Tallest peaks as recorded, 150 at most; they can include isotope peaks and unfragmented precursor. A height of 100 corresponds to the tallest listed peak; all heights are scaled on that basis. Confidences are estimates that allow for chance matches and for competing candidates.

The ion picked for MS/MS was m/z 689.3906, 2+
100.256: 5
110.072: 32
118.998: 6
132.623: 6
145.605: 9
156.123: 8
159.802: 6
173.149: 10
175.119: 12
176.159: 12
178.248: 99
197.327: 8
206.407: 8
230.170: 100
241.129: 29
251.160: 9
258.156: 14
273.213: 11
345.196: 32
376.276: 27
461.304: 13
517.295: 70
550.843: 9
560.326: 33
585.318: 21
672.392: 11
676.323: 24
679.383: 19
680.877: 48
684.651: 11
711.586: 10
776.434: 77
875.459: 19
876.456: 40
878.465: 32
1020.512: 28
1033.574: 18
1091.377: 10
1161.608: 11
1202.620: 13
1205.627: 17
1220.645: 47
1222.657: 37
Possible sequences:
* [TMT6plex]-DTRPSSEK[TMT6plex] (90%)
Mods: a TMT 6/10/11-plex tag on the N-terminus and a TMT 6/10/11-plex tag on K8 | Calculated monoisotopic mass: 1376.7665 Da | Error: +0.1 ppm | Intensity explained: 39% | Bond coverage: 4 of 7 | Neutral mass: 1376.767 Da
Ions assigned:
* 376.276 = y1
* 679.383 = y4
* 776.434 = y5
* 1033.574 = y7
* 517.295 = y7²⁺
* 345.196 = b1
* 585.318 = b3-NH3
* 680.877 = precursor-NH3²⁺
* 230.170 = cleaved tag

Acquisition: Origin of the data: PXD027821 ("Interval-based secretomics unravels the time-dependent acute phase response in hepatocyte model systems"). Taxon: Homo sapiens. Recorded for this sample: material: secretome (cell culture supernatant). The protease here was trypsin. Note that the instrument was Q Exactive.